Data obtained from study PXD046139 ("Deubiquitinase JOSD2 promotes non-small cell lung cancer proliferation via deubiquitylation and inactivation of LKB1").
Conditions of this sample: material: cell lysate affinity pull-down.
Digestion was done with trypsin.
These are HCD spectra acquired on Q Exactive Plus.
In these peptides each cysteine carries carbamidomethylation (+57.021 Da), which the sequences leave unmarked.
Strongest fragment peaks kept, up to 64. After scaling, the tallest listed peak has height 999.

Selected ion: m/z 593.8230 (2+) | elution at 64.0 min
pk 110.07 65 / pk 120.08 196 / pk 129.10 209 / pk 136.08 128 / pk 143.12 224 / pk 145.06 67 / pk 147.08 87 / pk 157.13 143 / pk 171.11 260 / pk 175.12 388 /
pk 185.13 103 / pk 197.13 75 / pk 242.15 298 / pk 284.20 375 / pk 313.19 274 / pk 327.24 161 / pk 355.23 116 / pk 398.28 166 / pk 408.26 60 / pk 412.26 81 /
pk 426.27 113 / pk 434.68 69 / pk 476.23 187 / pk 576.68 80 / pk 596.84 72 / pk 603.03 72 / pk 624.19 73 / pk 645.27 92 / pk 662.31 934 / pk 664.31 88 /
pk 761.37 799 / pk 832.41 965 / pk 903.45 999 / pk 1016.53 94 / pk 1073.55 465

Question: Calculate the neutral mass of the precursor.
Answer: 1185.631 Da, where the mass equals 2 times (m/z − 1.00728).

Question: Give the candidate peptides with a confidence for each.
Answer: LGLAAVWWDR
Probability: 0.99

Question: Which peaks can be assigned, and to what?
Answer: 175.12 is y1 +R, 476.23 is y3 +WD, 662.31 is y4 +W, 761.37 is y5 +V, 832.41 is y6 +A, 903.45 is y7 +A, 1016.53 is y8 +L, 1073.55 is y9 +G, 171.11 is b2 +LG, 284.20 is b3 +L, 355.23 is b4 +A, 426.27 is b5 +A, 645.27 is y4-NH3, 408.26 is b5-H2O, 143.12 is a2, 327.24 is a4, 398.28 is a5, 157.13 is int(LA-CO), 185.13 is int(LA), 242.15 is int(GLA), 313.19 is int(GLAA)

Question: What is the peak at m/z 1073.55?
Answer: m/z 1073.55 = y9; the last 9 residues (GLAAVWWDR), charge 1+.